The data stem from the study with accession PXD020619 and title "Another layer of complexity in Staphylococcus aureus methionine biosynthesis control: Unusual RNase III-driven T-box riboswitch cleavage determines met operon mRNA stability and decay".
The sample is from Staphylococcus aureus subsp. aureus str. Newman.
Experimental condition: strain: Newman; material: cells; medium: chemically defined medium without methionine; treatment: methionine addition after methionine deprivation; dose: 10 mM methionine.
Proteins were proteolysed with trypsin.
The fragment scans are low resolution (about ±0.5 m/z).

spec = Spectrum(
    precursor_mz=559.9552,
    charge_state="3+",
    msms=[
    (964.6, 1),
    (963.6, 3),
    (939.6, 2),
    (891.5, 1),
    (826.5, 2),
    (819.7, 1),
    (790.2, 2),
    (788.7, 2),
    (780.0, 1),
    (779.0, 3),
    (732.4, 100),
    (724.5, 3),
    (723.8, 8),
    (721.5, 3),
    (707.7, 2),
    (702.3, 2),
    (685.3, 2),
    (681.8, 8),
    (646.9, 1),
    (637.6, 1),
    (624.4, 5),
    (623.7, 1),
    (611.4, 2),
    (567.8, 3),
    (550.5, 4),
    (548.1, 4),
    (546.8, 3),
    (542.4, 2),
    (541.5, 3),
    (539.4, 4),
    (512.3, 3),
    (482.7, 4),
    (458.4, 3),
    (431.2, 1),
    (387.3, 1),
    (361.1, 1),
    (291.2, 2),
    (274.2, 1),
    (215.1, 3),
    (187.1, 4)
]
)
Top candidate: TLTDLGENIGEEDK(+8.01)K(+8.01) (prob. 99%)
Modified residues: a heavy SILAC label on K14 and a heavy SILAC label on K15
Elemental formula: C57[13C]12H116N14[15N]4O29
Calculated monoisotopic mass: 1676.8440 Da
Precursor error: -0.1 ppm
Explained intensity: 70%
Precursor neutral mass: 1676.844 Da
Residues the ladder does not order: T1-L2, E7-I9, G10-K15
Peak assignments:
mz,ion
721.5,y6
539.4,y9++
567.8,y10++
624.4,y11++
681.8,y12++
732.4,y13++
215.1,b2
826.5,b8-H2O
685.3,b13-H2O++
187.1,a2
723.8,y13-H2O++ or y13-NH3++